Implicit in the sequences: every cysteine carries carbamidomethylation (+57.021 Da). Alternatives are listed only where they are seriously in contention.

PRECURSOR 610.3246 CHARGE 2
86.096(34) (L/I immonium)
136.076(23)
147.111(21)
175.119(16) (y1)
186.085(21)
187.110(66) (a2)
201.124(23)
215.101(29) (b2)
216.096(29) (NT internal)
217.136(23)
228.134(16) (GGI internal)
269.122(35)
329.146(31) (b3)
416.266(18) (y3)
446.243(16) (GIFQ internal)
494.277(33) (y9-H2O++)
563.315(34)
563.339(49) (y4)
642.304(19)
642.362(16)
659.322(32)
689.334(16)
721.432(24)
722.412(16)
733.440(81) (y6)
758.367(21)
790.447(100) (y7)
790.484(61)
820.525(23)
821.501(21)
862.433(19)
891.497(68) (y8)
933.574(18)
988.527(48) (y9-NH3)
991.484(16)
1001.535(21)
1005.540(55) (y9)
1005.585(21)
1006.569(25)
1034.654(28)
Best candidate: DVNTGGIFQLR
Confidence: 0.99
Mods: none; Chemical formula: C53H86N16O17; Precursor error: -0.9 ppm; Cleavages seen: 7 of 10; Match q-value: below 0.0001; Neutral mass: 1218.635 Da; Order not shown by the fragments: D1-V2, G6-I7, Q9-L10

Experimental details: Organism(s): Homo sapiens. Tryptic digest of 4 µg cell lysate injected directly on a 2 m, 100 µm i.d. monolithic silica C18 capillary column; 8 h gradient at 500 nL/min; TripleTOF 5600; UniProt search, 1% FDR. Digestion: trypsin. Recorded on TripleTOF 5600.